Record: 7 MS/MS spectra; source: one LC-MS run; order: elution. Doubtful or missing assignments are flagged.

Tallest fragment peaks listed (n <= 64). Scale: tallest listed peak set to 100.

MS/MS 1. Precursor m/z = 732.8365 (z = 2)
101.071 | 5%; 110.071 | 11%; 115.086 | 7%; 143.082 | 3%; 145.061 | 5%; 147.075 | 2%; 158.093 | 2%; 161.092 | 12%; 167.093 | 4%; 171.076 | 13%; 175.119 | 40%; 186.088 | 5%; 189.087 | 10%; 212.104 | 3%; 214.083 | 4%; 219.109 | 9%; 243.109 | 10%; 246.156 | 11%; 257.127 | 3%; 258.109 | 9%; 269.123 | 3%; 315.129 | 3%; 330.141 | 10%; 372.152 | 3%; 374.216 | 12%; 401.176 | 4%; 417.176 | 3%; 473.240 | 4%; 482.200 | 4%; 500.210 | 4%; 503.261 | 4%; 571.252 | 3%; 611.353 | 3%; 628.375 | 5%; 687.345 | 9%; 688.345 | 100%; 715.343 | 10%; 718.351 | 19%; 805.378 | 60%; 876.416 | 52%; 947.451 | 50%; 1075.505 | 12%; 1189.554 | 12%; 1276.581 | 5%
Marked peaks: 101.071 [immonium Q], 115.086 [int AA-CO], 143.082 [int AA], 145.061 [int SG], 158.093 [y1-NH3], 161.092 [a2], 171.076 [b2-H2O], 175.119 [y1], 186.088 [int GQ], 189.087 [b2], 243.109 [int GGQ], 246.156 [y2], 257.127 [int GQA], 258.109 [b3-H2O], 315.129 [b4-H2O], 330.141 [int SGGQ], 372.152 [b5-H2O], 374.216 [y3], 500.210 [b6-H2O], 503.261 [y4], 571.252 [b7-H2O], 718.351 [y6], 805.378 [y7], 876.416 [y8], 947.451 [y9], 1075.505 [y10], 1189.554 [y12], 1276.581 [y13]
Rank 1: TSSGGQAASSQEQAR
Confidence: very strong
Next best: none
Mods: none
Calculated monoisotopic mass: 1463.6601 Da
Share of listed intensity explained: 68%
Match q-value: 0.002
Protein's organism: Homo sapiens

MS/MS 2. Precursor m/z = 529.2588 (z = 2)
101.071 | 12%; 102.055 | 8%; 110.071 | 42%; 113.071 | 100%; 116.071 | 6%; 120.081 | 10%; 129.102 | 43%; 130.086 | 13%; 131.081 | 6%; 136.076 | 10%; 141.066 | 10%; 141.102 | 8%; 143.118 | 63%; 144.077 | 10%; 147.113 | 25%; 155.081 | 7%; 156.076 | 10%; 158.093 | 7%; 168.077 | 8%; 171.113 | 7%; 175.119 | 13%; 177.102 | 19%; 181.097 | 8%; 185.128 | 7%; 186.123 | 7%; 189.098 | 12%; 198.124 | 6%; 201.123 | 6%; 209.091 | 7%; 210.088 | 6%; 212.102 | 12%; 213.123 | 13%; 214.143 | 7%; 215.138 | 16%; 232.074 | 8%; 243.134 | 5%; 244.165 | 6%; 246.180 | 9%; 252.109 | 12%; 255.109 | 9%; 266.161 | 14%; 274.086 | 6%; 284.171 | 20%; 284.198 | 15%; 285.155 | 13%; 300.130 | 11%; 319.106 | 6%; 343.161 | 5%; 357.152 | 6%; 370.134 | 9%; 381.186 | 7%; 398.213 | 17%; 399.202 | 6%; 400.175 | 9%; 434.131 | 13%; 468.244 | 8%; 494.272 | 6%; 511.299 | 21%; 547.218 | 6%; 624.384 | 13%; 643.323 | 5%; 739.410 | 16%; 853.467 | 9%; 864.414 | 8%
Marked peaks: 110.071 [immonium H], 129.102 [y1-H2O], 130.086 [y1-NH3], 147.113 [y1], 255.109 [b2-CH4SO], 266.161 [y2-H2O], 284.171 [y2], 319.106 [b2], 343.161 [int NDI], 370.134 [b3-CH4SO], 381.186 [y3-NH3], 398.213 [y3], 434.131 [b3], 494.272 [y4-NH3], 511.299 [y4], 547.218 [b4], 624.384 [y5], 739.410 [y6]
Rank 1: [Carbamidomethyl]-M[Oxidation]NDILNHK
Confidence: moderate
Next best: none

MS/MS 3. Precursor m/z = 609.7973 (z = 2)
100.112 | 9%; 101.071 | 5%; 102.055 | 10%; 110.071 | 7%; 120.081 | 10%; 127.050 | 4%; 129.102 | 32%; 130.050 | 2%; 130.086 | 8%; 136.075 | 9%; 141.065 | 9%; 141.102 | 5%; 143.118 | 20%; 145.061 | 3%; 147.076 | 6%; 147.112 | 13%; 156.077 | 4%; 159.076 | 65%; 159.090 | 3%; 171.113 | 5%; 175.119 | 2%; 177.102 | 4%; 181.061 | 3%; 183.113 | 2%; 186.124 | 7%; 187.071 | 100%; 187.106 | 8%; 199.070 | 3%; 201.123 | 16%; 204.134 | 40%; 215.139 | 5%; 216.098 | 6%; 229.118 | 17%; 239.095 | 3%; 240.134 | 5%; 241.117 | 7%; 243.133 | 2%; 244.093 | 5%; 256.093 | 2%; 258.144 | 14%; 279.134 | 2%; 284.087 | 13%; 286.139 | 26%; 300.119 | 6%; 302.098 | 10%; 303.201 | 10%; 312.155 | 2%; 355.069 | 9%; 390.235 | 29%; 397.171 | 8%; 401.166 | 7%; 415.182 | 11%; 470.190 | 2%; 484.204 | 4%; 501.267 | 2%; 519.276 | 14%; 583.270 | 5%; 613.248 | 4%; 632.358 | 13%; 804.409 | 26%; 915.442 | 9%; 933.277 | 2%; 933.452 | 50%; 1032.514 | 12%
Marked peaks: 102.055 [immonium E], 129.102 [y1-H2O], 130.086 [y1-NH3], 143.118 [int AV-CO], 147.112 [y1], 159.076 [a2], 171.113 [int AV], 186.124 [y2-H2O], 187.071 [b2], 187.106 [y2-NH3], 201.123 [int VE-CO], 204.134 [y2], 215.139 [int LE-CO], 229.118 [int VE], 243.133 [int LE], 258.144 [a3], 284.087 [int ED[Carbamidomethyl]-H2O], 286.139 [b3], 302.098 [int ED[Carbamidomethyl]], 303.201 [y3], 390.235 [y4], 397.171 [b4-H2O], 401.166 [int VED[Carbamidomethyl]], 415.182 [b4], 501.267 [y5-H2O], 519.276 [y5], 632.358 [y6], 804.409 [y7], 915.442 [y8-H2O], 933.452 [y8], 1032.514 [y9]
Rank 1: DAVED[Carbamidomethyl]LESVGK
Confidence: strong
Next best: none
Mods: carbamidomethylation on D5
Calculated monoisotopic mass: 1217.5776 Da
Share of listed intensity explained: 79%
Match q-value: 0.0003
Protein's organism: Homo sapiens

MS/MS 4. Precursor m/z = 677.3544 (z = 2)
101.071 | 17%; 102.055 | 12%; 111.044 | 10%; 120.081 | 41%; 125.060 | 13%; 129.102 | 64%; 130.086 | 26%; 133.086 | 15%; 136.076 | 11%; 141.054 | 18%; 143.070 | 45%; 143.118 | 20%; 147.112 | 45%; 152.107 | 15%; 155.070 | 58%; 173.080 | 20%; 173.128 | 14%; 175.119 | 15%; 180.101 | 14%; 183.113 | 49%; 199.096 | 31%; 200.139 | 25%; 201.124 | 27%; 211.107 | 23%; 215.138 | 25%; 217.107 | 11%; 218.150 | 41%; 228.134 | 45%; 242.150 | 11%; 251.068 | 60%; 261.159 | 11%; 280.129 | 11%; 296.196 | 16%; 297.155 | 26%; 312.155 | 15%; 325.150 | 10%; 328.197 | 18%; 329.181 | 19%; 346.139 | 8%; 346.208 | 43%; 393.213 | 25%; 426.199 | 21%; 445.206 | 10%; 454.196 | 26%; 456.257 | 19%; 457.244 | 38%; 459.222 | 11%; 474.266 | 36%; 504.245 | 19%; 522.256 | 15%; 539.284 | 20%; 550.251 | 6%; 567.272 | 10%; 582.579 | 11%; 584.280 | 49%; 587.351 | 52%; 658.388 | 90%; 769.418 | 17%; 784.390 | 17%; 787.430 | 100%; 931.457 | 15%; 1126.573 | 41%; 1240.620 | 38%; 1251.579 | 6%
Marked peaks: 101.071 [immonium Q], 102.055 [immonium E], 129.102 [y1-H2O], 130.086 [y1-NH3], 147.112 [y1], 200.139 [a2], 201.124 [y2-NH3], 211.107 [b2-NH3], 218.150 [y2], 228.134 [b2], 242.150 [int LQ], 297.155 [a3], 325.150 [b3], 328.197 [y3-H2O], 329.181 [y3-NH3], 346.208 [y3], 454.196 [int ND[Dehydrated]LE], 456.257 [y4-H2O], 457.244 [y4-NH3], 474.266 [y4], 539.284 [a5], 550.251 [b5-NH3], 567.272 [b5], 587.351 [y5], 658.388 [y6], 769.418 [y7-H2O], 787.430 [y7], 1126.573 [y10], 1240.620 [y11]
Rank 1: LND[Dehydrated]LEEALQQAK
Confidence: moderate
Next best: LNDLE[Dehydrated]EALQQAK - very weak
Protein's organism: Homo sapiens

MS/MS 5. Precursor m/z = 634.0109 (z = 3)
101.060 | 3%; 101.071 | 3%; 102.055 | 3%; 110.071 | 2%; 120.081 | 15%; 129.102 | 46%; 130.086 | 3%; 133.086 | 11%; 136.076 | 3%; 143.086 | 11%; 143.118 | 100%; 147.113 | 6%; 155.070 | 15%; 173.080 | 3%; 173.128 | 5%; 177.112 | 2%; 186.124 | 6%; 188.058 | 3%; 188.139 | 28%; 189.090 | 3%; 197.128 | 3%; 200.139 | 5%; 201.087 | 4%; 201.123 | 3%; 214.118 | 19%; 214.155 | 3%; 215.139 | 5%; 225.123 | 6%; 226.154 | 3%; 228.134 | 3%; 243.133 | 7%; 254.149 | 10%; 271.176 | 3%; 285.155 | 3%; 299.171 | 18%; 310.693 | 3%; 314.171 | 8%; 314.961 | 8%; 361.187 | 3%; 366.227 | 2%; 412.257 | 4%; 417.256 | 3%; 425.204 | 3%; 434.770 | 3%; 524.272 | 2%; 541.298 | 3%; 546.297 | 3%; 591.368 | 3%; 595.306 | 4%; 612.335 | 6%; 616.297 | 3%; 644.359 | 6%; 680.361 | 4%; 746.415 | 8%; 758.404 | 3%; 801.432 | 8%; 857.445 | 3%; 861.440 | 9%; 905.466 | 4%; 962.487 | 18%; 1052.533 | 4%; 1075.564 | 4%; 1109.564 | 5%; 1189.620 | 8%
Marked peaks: 101.071 [immonium Q], 102.055 [immonium E], 129.102 [y1-H2O], 130.086 [y1-NH3], 143.118 [a1], 147.113 [y1], 173.128 [int LS-CO], 186.124 [int VN-CO], 197.128 [int IT-H2O], 200.139 [int NI-CO], 201.087 [int EA], 201.123 [int LS], 214.118 [int VN], 215.139 [int IT], 225.123 [int LE-H2O], 228.134 [int NI], 243.133 [int LE], 271.176 [a2], 285.155 [int AVN], 299.171 [b2], 314.171 [int LEA], 412.257 [b3], 417.256 [y3], 524.272 [b4-NH3], 541.298 [b4], 546.297 [y4], 595.306 [y10++], 612.335 [b5], 616.297 [y5-NH3], 680.361 [y12++], 746.415 [y6], 801.432 [y14++], 861.440 [y7], 962.487 [y8], 1075.564 [y9], 1189.620 [y10]
Rank 1: [Carbamidomethyl]-LQLEAVNITDLSENRK
Confidence: moderate
Next best: none

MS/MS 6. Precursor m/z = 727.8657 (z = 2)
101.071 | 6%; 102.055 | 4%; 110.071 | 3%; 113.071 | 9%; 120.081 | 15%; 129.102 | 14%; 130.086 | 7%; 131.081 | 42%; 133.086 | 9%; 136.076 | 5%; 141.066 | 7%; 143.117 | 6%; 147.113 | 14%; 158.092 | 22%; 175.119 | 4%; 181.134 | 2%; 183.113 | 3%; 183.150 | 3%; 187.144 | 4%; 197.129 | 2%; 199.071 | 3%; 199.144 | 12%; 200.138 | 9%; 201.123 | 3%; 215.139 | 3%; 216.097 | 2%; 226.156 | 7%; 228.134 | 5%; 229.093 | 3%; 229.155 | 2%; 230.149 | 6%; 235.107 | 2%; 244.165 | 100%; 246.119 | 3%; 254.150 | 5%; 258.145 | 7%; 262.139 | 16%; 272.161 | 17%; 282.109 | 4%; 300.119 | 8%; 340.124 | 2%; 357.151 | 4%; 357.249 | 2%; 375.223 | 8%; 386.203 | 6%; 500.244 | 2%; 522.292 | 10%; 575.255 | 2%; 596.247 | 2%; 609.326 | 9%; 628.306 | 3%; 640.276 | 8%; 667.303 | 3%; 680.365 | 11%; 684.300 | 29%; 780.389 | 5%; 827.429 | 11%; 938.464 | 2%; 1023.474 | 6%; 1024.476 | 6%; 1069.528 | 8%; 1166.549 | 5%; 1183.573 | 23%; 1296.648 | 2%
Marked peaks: 101.071 [immonium Q], 120.081 [immonium F], 129.102 [y1-H2O], 130.086 [y1-NH3], 131.081 [a1], 147.113 [y1], 200.138 [int LN-CO], 228.134 [int LN], 229.093 [int NN], 235.107 [int SF], 244.165 [a2], 254.150 [b2-H2O], 262.139 [y2], 272.161 [b2], 357.151 [int NNQ], 375.223 [y3], 386.203 [b3], 500.244 [b4], 522.292 [y4], 609.326 [y5], 628.306 [b5], 680.365 [y6], 827.429 [y7], 938.464 [y8-NH3], 1069.528 [y9], 1166.549 [y10-NH3], 1183.573 [y10], 1296.648 [y11]
Rank 1: [Carbamidomethyl]-TLNNQFASFIDK
Confidence: strong
Next best: none
Mods: carbamidomethylation on the N-terminus
Calculated monoisotopic mass: 1453.7201 Da
Share of listed intensity explained: 64%
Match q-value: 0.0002
Protein's organism: Homo sapiens

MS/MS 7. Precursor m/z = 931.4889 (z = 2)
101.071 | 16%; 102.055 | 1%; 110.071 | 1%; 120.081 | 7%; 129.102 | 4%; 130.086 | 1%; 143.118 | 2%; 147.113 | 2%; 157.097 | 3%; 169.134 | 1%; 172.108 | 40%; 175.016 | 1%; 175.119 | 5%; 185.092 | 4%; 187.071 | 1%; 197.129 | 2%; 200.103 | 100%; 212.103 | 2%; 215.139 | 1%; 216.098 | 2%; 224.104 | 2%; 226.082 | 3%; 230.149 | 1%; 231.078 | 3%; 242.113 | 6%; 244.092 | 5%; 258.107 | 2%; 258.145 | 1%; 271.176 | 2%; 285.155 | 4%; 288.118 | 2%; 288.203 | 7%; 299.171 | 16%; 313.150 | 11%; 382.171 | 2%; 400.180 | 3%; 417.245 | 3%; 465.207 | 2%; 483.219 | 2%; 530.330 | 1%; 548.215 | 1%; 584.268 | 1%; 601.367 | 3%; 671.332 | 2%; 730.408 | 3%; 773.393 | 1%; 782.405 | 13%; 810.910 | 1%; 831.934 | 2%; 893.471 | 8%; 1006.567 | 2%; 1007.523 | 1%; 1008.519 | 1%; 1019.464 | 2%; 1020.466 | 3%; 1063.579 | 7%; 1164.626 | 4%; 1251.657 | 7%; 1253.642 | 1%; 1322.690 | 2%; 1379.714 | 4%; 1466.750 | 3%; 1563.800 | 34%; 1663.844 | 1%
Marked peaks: 101.071 [a1], 102.055 [immonium E], 157.097 [int PS-CO], 169.134 [int VP-CO], 172.108 [a2], 175.119 [y1], 185.092 [int PS], 197.129 [int VP], 200.103 [b2], 216.098 [int SGA], 224.104 [int PSG-H2O], 242.113 [int PSG], 271.176 [a3], 288.203 [y2], 299.171 [b3], 313.150 [int PSGA], 400.180 [int PSGAS], 417.245 [y3], 530.330 [y4], 601.367 [y5], 730.408 [y6], 773.393 [y15-H2O++], 782.405 [y15++], 831.934 [y16++], 893.471 [y7], 1063.579 [y9], 1164.626 [y10], 1251.657 [y11], 1322.690 [y12], 1379.714 [y13], 1466.750 [y14], 1563.800 [y15]
Rank 1: [Carbamidomethyl]-AAVPSGASTGIYEALELR
Confidence: moderate
Next best: none

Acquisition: Sample species: Homo sapiens. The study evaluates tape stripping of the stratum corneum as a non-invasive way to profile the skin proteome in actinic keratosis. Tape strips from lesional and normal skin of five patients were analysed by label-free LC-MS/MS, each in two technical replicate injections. Conditions of this sample: material: skin stratum corneum (tape strip); clinical group: normal skin. Protease for the digest: trypsin. How were the spectra acquired? On Q Exactive, using HCD.